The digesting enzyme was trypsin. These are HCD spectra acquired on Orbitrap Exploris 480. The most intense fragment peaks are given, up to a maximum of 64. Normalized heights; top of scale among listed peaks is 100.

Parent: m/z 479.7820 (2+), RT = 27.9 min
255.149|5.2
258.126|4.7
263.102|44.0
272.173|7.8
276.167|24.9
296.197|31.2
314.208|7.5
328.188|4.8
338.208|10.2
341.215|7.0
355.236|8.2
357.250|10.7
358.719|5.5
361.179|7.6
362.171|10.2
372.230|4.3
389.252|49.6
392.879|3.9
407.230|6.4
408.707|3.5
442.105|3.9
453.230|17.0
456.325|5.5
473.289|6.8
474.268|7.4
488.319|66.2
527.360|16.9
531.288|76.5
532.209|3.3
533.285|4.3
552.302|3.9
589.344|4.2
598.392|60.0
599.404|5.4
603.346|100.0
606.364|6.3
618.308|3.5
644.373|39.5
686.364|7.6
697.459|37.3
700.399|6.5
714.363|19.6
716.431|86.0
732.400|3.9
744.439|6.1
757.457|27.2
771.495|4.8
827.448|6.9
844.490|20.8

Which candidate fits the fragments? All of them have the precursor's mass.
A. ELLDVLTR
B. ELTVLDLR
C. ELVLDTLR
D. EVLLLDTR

A = ELLDVLTR. The matched b and y ions number 6 for A, 2 for B, 3 for C and 1 for D.

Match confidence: 99%
Identified fragments: 276.167 (y2), 296.197 (VLT-H2O internal), 314.208 (VLT internal), 328.188 (LDV internal), 338.208 (b3-H2O), 358.719 (y6++), 389.252 (y3), 453.230 (b4-H2O), 488.319 (y4), 552.302 (b5-H2O), 603.346 (y5), 716.431 (y6)